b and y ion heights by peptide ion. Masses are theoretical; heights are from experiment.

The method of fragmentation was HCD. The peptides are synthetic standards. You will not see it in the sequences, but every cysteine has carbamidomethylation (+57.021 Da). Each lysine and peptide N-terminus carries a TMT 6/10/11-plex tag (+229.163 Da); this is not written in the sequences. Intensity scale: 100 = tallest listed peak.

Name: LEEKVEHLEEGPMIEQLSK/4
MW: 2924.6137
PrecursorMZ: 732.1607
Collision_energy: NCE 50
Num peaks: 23
343.254 10 b1
376.276 29 y1
441.927 11 b7+++
463.308 62 y2
472.297 11 b2
479.802 30 b4++
522.636 3 b9+++
529.337 29 b5++
576.392 20 y3
584.658 1 b11+++
593.858 100 b6++
601.339 10 b3
616.350 2 y9++
662.387 44 b7++
704.450 6 y4
718.929 6 b8++
783.451 7 b9++
833.493 4 y5
847.972 2 b10++
876.483 3 b11++
958.597 5 b4
1057.666 3 b5
1186.708 5 b6

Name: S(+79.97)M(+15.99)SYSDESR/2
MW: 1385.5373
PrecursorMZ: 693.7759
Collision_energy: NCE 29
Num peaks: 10
175.119 21 y1
262.151 100 y2
391.194 78 y3
397.169 30 b1
506.221 8 y4
593.253 10 y5
843.348 14 y7
990.383 19 y8
996.358 34 b6
1125.401 30 b7

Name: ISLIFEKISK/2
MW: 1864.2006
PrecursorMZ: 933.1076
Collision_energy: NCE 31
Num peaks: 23
343.254 61 b1
376.276 48 y1
430.286 38 b2
463.308 53 y2
543.370 52 b3
576.392 34 y3
605.384 12 y6++
645.415 13 b7++
656.454 76 b4
661.926 12 y7++
701.957 25 b8++
718.468 9 y8++
745.473 17 b9++
761.984 49 y9++
803.523 23 b5
1062.692 26 y5
1209.761 100 y6
1289.823 33 b7
1322.845 48 y7
1402.907 34 b8
1435.929 18 y8
1489.939 21 b9
1522.961 75 y9

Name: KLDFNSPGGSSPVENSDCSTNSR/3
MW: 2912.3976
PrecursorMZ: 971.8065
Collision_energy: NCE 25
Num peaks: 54
175.119 7 y1
262.151 6 y2
294.218 2 b1++
350.760 4 b2++
376.194 7 y3
408.273 95 b3++
477.242 5 y4
481.807 7 b4++
538.829 27 b5++
564.274 10 y5
582.345 84 b6++
587.428 5 b1
630.871 7 b7++
659.382 17 b8++
683.289 47 y12++
687.893 22 b9++
700.512 3 b2
724.304 39 y6
726.805 14 y13++
731.409 45 b10++
770.321 1 y14++
774.925 100 b11++
798.831 1 y15++
815.539 10 b3
823.451 3 b12++
827.342 1 y16++
839.331 12 y7
872.985 37 b13++
875.868 68 y17++
919.385 13 y18++
926.363 17 y8
937.507 32 b14++
994.528 13 b15++
1038.044 6 b16++
1040.406 31 y9
1076.651 17 b5
1095.558 23 b17++
1163.682 35 b6
1169.449 26 y10
1175.573 3 b18++
1219.089 2 b19++
1268.517 6 y11
1317.757 3 b8
1326.634 1 b21++
1365.570 55 y12
1370.150 3 b22++
1374.778 3 b9
1452.602 11 y13
1461.810 4 b10
1539.634 4 y14
1548.842 11 b11
1596.655 2 y15
1750.730 8 y17
1837.762 1 y18